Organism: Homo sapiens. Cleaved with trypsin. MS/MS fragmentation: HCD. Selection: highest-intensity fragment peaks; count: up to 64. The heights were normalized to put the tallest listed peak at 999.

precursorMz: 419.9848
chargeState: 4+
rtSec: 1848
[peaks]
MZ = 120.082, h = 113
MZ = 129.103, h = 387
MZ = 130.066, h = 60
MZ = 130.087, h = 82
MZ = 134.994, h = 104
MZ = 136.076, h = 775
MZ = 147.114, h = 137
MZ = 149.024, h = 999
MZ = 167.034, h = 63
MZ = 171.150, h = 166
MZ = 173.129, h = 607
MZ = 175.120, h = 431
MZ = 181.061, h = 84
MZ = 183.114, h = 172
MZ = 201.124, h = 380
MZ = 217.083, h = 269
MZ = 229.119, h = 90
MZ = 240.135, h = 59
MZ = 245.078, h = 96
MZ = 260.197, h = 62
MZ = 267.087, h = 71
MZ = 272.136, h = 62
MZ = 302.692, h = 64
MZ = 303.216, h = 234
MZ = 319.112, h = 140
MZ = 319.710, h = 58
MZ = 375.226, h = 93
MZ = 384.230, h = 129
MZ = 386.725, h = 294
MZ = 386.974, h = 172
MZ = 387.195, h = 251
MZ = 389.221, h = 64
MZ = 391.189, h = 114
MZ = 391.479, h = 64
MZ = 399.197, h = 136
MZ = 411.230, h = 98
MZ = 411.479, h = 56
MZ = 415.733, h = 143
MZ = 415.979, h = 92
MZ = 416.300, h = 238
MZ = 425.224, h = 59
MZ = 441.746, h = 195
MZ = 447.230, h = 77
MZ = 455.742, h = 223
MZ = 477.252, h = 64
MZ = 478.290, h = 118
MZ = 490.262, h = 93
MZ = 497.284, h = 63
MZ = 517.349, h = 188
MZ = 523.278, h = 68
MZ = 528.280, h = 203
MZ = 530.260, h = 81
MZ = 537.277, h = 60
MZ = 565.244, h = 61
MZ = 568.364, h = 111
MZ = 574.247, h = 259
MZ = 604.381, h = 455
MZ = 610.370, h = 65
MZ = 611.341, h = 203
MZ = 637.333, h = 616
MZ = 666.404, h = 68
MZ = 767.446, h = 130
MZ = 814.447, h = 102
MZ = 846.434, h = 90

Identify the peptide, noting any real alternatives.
{"DEKRPGNIYSTLKR": "99%"}

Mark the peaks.
- immonium Y, 136.076
- y5, 604.381
- y1, 175.120
- a2, 217.083
- y3, 416.300
- y2, 303.216
- b8(2+), 455.742
- y4, 517.349
- precursor-NH3(4+), 415.733
- b7(2+), 399.197
- y6, 767.446
- y6(2+), 384.230
- y12(3+), 478.290
- b2, 245.078
- y6-H2O(2+), 375.226
- b8-NH3(2+), 447.230
- y5(2+), 302.692
- b9(2+), 537.277

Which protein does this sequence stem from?
Raftlin (RFTN1, Q14699), residues 12 to 25.